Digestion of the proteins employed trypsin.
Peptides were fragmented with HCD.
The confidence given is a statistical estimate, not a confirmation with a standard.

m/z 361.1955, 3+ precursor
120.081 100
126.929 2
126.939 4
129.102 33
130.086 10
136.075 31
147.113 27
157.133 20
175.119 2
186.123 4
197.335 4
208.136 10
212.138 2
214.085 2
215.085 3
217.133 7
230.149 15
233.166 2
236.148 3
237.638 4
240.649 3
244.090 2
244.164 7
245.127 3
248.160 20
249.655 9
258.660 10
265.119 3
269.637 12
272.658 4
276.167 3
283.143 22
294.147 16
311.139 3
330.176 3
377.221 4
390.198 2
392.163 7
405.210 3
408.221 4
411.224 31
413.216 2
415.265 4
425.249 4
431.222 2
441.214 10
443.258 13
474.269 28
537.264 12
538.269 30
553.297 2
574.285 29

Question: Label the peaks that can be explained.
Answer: 147.113: y1 | 294.147: y2 | 441.214: y3 | 538.269: y4 | 269.637: y4(2+) | 186.123: b2 | 330.176: b4 | 443.258: b5 | 272.658: b6(2+) | 129.102: y1-H2O | 130.086: y1-NH3 | 230.149: y2-CH4SO | 474.269: y4-CH4SO | 237.638: y4-CH4SO(2+) | 425.249: b5-H2O | 415.265: a5 | 392.163: int(PFM(ox)) | 120.081: imm(F)

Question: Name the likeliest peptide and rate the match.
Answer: GKGSITPFM(ox)K, probability 0.99

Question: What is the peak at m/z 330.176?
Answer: m/z 330.176: b4, the first 4 residues (GKGS), charge 1+.